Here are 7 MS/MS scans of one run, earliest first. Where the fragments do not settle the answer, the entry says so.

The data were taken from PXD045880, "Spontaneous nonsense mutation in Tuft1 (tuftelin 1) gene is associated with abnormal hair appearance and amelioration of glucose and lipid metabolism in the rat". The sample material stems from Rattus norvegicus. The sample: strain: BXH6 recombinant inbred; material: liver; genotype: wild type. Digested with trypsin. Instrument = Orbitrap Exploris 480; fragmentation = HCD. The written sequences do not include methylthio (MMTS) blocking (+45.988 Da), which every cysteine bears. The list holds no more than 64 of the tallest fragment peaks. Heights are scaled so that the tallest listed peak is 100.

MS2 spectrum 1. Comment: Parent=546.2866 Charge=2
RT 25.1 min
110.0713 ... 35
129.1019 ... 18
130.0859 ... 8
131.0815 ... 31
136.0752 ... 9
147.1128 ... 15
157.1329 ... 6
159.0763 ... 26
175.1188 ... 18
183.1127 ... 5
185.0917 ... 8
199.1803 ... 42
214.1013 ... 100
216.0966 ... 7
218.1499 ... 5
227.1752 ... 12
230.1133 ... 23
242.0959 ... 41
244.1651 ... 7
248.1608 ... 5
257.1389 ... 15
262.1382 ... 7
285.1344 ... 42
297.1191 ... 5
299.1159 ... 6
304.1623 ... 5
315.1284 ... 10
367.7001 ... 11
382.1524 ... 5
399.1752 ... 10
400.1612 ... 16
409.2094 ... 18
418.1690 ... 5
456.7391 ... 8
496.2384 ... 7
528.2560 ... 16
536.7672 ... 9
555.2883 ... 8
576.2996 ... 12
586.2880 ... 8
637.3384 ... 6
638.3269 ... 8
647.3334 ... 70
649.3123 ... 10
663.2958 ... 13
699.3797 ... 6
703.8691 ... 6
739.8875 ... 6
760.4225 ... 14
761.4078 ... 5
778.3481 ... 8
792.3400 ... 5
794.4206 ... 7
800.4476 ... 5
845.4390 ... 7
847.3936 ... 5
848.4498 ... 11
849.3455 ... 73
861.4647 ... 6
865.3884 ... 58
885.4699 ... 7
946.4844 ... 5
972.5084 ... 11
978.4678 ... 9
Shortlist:
1. LLSETSNEAK 0.99
Calculated mass: 1090.5506 Da
Annotation: y(1) = 147.1128, y(2) = 218.1499, y(6) = 649.3123, y(7) = 778.3481, y(8) = 865.3884, y(9) = 978.4678, b(2) = 227.1752, y(1)-H2O = 129.1019, y(1)-NH3 = 130.0859, a(2) = 199.1803

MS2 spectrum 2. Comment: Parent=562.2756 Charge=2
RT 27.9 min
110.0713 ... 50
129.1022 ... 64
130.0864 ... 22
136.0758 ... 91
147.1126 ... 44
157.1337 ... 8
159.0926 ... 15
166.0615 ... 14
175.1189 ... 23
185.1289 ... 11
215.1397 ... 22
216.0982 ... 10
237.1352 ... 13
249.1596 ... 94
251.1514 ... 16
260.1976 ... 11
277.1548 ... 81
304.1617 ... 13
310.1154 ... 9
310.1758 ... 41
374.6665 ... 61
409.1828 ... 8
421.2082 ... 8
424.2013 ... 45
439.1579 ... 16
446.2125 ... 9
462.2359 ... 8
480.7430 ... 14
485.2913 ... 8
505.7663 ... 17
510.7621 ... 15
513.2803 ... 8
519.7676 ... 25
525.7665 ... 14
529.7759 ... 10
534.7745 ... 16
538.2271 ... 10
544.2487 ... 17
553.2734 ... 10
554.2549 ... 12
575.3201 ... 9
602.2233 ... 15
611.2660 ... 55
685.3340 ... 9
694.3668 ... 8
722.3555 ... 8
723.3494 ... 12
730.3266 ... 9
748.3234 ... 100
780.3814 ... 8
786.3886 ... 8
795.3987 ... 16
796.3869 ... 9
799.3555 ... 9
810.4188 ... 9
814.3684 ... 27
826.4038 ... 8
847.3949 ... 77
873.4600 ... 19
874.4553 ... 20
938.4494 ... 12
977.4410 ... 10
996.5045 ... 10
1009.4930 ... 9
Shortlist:
1. YLVHGDEYK 0.99
Calculated mass: 1122.5346 Da
Annotation: y(1) = 147.1126, y(2) = 310.1758, y(5) = 611.2660, y(6) = 748.3234, y(6)++ = 374.6665, y(7) = 847.3949, y(7)++ = 424.2013, y(8)++ = 480.7430, b(2) = 277.1548, b(4) = 513.2803, b(6) = 685.3340, b(7) = 814.3684, b(8) = 977.4410, y(1)-H2O = 129.1022, y(1)-NH3 = 130.0864, y(3)-H2O = 421.2082, a(2) = 249.1596, precursor-H2O++ = 553.2734, int(VH) = 237.1352, int(HGD) = 310.1154, int(VHGD) = 409.1828, int(HGDE) = 439.1579, H immonium = 110.0713, Y immonium = 136.0758

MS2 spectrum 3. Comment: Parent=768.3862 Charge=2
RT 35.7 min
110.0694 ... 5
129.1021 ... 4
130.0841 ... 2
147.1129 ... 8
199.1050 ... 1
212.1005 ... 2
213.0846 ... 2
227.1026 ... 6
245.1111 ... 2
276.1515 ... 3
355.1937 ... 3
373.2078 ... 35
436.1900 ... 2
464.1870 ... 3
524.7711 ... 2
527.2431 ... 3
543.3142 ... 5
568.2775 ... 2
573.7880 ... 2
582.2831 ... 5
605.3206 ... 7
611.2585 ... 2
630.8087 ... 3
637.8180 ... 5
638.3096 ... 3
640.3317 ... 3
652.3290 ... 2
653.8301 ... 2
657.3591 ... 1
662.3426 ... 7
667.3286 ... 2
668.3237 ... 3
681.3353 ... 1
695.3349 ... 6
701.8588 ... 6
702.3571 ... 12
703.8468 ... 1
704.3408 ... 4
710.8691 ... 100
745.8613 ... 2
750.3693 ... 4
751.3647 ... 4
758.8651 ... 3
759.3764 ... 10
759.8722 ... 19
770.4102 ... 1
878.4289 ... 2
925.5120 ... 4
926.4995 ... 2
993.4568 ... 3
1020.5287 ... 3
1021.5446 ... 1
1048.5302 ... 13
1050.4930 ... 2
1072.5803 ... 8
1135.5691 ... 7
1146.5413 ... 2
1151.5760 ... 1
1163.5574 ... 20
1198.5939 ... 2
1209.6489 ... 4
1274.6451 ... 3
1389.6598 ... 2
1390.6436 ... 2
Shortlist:
1. DPNHFRPEGLPEK 0.99
Calculated mass: 1534.7528 Da
Annotation: y(1) = 147.1129, y(2) = 276.1515, y(3) = 373.2078, y(5) = 543.3142, y(8) = 925.5120, y(9) = 1072.5803, y(10) = 1209.6489, y(10)++ = 605.3206, y(11)++ = 662.3426, y(12)++ = 710.8691, b(2) = 213.0846, b(4) = 464.1870, b(5) = 611.2585, b(8) = 993.4568, b(10) = 1163.5574, b(10)++ = 582.2831, b(11)++ = 630.8087, b(12) = 1389.6598, b(12)++ = 695.3349, y(1)-H2O = 129.1021, y(1)-NH3 = 130.0841, y(3)-H2O = 355.1937, y(11)-NH3++ = 653.8301, y(12)-H2O++ = 701.8588, y(12)-NH3++ = 702.3571, b(10)-NH3 = 1146.5413, a(10) = 1135.5691, precursor-H2O++ = 759.3764, precursor-NH3++ = 759.8722, int(PE) = 227.1026, int(PNHFR) = 652.3290, H immonium = 110.0694

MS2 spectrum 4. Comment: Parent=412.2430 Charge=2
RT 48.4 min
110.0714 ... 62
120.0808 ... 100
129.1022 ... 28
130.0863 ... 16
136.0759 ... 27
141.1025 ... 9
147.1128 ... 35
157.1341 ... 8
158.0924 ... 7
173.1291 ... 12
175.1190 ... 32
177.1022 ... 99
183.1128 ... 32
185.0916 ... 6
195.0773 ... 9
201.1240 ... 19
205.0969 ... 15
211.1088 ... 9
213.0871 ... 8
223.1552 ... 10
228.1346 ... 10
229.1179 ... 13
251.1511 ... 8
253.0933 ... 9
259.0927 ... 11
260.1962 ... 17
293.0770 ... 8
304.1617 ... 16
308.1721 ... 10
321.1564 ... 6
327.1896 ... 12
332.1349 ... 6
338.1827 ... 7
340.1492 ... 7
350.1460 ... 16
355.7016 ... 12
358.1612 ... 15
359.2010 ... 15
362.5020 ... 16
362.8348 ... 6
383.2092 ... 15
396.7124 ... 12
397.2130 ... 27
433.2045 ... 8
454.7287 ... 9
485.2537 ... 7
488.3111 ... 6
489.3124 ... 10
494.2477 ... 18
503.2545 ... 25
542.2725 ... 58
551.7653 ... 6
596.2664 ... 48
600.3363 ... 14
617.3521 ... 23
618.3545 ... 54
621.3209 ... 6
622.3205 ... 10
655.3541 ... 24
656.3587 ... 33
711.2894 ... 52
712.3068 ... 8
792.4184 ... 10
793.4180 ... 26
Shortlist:
1. LHGEVLR 0.45
2. LHGEVIR 0.45
Annotation, assuming the first: y(1) = 175.1190, y(6)++ = 355.7016, b(2) = 251.1511, b(3) = 308.1721, y(1)-NH3 = 158.0924, a(2) = 223.1552, H immonium = 110.0714

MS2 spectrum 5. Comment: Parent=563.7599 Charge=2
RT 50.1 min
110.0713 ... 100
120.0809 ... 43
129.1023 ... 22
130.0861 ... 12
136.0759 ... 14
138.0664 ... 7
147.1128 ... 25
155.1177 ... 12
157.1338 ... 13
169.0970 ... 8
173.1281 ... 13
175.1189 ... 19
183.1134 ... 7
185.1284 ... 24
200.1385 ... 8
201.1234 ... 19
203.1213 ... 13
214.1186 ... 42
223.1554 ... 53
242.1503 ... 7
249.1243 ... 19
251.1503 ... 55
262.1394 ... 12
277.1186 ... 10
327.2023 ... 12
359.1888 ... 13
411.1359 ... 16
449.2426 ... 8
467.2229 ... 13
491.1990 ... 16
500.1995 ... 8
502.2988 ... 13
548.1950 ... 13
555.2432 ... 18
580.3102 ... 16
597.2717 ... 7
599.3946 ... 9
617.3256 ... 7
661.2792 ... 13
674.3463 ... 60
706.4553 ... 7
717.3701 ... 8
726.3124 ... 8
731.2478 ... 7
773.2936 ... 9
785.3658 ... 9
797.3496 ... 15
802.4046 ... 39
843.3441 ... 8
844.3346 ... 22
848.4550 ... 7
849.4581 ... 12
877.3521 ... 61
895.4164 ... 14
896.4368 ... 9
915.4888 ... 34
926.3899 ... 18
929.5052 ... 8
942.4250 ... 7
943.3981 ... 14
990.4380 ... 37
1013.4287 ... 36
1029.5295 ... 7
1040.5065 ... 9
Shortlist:
1. ISEAESLCTK 0.90
Calculated mass: 1125.5046 Da
Annotation: y(1) = 147.1128, y(5) = 597.2717, y(6) = 726.3124, y(7) = 797.3496, y(8) = 926.3899, y(9) = 1013.4287, b(2) = 201.1234, y(1)-H2O = 129.1023, y(1)-NH3 = 130.0861, b(2)-H2O = 183.1134, a(2) = 173.1281, precursor-NH3++ = 555.2432

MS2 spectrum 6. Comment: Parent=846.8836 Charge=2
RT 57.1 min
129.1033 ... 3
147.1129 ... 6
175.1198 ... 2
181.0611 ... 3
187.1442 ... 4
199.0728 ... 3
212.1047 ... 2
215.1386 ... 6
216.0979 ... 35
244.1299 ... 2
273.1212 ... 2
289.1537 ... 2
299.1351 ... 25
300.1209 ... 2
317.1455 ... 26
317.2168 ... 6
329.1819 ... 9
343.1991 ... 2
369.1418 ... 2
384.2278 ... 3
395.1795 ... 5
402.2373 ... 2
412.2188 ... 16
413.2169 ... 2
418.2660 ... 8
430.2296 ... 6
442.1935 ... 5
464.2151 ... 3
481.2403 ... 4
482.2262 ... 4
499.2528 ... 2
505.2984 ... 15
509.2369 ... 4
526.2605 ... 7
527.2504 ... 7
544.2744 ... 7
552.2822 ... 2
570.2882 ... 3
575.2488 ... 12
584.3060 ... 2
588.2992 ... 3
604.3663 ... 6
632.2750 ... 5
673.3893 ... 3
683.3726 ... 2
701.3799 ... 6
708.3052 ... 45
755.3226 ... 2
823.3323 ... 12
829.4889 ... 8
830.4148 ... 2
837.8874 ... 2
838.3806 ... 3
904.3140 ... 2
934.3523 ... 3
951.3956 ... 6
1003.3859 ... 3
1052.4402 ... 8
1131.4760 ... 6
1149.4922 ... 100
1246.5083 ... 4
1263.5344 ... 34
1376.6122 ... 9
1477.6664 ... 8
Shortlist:
1. SQTLNPTQDPSECVK 0.99
Calculated mass: 1691.7495 Da
Annotation: y(1) = 147.1129, y(3) = 395.1795, y(6) = 708.3052, y(7) = 823.3323, y(8) = 951.3956, y(9) = 1052.4402, y(10) = 1149.4922, y(10)++ = 575.2488, y(11) = 1263.5344, y(11)++ = 632.2750, y(12) = 1376.6122, y(13) = 1477.6664, b(2) = 216.0979, b(3) = 317.1455, b(4) = 430.2296, b(5) = 544.2744, y(1)-H2O = 129.1033, y(10)-H2O = 1131.4760, y(11)-NH3 = 1246.5083, b(2)-NH3 = 199.0728, b(3)-H2O = 299.1351, b(3)-NH3 = 300.1209, b(4)-H2O = 412.2188, b(5)-H2O = 526.2605, b(5)-NH3 = 527.2504, a(3) = 289.1537, a(4) = 402.2373, int(TL-CO) = 187.1442, int(NP) = 212.1047, int(TL) = 215.1386, int(TLN) = 329.1819, int(QTL) = 343.1991, int(PTQD) = 442.1935

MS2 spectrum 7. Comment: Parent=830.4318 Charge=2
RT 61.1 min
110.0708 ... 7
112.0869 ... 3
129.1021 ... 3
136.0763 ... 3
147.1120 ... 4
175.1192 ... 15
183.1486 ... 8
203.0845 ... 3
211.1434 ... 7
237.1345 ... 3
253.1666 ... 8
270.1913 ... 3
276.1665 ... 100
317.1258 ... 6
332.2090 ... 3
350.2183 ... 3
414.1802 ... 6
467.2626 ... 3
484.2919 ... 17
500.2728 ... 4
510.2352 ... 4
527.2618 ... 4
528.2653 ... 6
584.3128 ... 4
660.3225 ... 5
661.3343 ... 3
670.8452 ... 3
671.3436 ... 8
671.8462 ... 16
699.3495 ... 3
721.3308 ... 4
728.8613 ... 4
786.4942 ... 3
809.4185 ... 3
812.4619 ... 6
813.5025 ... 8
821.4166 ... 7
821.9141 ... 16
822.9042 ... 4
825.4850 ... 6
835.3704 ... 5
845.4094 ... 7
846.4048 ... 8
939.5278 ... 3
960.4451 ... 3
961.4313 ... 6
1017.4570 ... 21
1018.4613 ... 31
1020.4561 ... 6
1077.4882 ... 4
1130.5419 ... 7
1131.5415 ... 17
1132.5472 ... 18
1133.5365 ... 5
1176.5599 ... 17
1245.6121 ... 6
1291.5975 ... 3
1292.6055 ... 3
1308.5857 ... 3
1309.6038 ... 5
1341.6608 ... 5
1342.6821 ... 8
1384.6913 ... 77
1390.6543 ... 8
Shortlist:
1. IRVDVLENQAMDTR 0.99
Calculated mass: 1658.8410 Da
Annotation: y(1) = 175.1192, y(2) = 276.1665, y(6) = 721.3308, y(7) = 835.3704, y(10) = 1176.5599, y(11) = 1291.5975, y(12) = 1390.6543, b(2) = 270.1913, b(4) = 484.2919, b(7) = 825.4850, b(8) = 939.5278, b(12) = 1384.6913, b(2)-NH3 = 253.1666, b(4)-NH3 = 467.2626, precursor-H2O++ = 821.4166, precursor-NH3++ = 821.9141, int(AM) = 203.0845, R-NH3 immonium = 112.0869, y(11) isotope = 1292.6055